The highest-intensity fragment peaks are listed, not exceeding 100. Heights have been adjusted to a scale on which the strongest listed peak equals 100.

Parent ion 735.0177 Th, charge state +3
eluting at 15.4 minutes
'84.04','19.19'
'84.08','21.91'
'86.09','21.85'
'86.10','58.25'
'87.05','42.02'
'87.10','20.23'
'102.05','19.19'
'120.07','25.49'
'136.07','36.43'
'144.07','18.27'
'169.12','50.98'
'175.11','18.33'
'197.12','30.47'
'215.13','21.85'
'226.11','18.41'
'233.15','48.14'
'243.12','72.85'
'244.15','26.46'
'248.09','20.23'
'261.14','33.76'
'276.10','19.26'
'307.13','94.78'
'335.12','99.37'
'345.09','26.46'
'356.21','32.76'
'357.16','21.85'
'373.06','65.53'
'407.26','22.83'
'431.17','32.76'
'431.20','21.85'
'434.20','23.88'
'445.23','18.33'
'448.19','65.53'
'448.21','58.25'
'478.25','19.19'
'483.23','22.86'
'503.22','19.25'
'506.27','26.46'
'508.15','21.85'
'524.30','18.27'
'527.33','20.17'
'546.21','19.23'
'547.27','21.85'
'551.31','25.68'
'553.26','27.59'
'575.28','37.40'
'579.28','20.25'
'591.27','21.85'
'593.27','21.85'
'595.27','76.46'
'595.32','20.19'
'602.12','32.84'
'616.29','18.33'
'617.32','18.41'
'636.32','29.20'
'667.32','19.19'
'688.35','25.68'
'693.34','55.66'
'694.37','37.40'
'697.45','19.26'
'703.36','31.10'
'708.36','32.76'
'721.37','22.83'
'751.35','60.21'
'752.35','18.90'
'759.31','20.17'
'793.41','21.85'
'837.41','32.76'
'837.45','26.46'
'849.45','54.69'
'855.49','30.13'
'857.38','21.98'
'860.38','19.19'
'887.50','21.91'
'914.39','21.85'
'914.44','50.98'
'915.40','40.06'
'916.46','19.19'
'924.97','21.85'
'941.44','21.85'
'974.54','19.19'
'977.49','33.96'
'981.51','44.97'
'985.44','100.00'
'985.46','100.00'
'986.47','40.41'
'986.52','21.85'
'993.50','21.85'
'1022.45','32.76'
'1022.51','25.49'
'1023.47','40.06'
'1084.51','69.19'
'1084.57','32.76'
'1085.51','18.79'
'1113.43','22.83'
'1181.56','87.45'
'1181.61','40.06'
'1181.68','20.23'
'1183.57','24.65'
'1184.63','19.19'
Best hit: [Carbamidomethyl]-NYLFLENAPVAYDNDLFK
Reliability: medium
Other possibilities: n/a
Peak labels:
86.10 → immonium L/I
120.07 → immonium F
136.07 → immonium Y
144.07 → a1
307.13 → a2
335.12 → b2
407.26 → y3
431.20 → b3-NH3
448.19 → b3
551.31 → b9-H2O^2
591.27 → y10^2
595.27 → b4
636.32 → y5
708.36 → b5
751.35 → y6
752.35 → y6 13C
837.41 → b6
914.44 → y7
985.44 → y8
1022.45 → b8
1084.51 → y9
1181.56 → y10

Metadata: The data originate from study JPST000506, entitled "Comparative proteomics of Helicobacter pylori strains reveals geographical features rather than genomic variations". Sample details: organism: Helicobacter pylori. Peptides were generated by digestion with trypsin. Fragment masses are of low resolution, good to about 0.5 m/z.